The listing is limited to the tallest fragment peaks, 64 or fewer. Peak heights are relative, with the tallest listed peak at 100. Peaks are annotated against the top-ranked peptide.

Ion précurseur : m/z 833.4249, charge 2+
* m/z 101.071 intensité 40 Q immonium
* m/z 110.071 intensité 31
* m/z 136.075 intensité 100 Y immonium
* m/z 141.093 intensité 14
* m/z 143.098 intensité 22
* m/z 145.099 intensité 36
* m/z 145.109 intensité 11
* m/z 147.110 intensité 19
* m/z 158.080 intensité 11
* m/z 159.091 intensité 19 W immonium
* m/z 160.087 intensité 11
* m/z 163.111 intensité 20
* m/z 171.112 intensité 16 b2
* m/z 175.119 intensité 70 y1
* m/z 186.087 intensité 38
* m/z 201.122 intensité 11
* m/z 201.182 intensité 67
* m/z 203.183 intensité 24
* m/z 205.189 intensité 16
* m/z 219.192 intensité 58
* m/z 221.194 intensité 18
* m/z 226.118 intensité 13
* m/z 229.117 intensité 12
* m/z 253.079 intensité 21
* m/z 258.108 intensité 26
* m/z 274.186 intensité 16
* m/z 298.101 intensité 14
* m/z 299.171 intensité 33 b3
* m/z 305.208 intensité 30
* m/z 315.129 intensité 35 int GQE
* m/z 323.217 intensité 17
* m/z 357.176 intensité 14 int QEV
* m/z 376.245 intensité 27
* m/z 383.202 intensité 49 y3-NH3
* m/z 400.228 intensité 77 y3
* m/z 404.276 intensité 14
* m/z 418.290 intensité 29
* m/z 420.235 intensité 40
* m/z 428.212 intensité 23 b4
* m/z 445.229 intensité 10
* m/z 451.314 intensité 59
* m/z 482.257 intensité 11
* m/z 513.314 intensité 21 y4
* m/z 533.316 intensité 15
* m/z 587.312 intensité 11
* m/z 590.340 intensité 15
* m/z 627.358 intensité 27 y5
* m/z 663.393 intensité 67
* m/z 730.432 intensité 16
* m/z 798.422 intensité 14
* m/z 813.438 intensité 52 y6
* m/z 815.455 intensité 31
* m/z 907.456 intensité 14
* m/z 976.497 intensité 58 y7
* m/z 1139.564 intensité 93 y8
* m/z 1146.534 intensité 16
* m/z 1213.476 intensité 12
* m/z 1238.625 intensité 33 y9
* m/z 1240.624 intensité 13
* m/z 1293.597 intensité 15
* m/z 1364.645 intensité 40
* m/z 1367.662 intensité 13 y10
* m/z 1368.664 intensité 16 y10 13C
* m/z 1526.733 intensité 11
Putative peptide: LGQEVYYWNLPQR
P(correct): 99%
Close rivals: none found
Mods: none
Chemical formula: C78H112N20O21
Monoisotopic mass: 1664.8311 Da
Explained intensity: 43%
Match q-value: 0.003
Taxon: Penaeus vannamei
Observed mass: 1664.835 Da
Order taken from the database: L1-G2, P11-Q12

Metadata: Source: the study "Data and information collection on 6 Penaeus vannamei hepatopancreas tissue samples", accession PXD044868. Source species: Penaeus vannamei. Experimental condition: material: hepatopancreas; treatment: white spot syndrome virus infection; time: 12 h post infection. The protease here was trypsin. The mass spectrometer used for acquisition was Q Exactive HF.